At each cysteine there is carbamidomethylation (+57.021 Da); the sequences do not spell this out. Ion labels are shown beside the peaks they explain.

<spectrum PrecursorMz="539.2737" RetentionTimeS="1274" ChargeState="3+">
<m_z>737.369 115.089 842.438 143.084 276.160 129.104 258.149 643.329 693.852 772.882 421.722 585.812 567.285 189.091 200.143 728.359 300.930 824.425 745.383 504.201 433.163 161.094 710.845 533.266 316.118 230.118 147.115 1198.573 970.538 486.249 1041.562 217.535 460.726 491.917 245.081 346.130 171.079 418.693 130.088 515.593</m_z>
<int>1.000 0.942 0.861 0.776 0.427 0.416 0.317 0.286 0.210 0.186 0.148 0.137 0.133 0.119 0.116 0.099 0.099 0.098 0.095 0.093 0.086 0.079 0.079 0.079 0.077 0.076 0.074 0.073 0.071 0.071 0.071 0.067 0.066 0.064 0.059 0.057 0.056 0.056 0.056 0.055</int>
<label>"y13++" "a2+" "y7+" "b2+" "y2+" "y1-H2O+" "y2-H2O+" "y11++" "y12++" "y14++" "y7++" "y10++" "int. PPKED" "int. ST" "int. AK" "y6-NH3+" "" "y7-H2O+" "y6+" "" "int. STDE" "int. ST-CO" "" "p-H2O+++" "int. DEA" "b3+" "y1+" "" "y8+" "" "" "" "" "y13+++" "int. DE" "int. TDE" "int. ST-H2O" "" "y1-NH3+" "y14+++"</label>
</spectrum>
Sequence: AASTDEAKPPKEDEK (confidence 99%)
Calculated monoisotopic mass: 1614.7737 Da
Precursor mass error: +15.8 ppm
Explained intensity: 92%
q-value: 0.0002
Stretches of unproven order: E6-A7, P10-D13

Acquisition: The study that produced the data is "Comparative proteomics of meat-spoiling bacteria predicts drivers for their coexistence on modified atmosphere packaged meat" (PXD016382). The sample: material: bacterial cells; medium: meat simulation medium; time: exponential growth phase. The sample was digested using trypsin. Fragmentation by HCD; spectra measured on Q Exactive HF-X.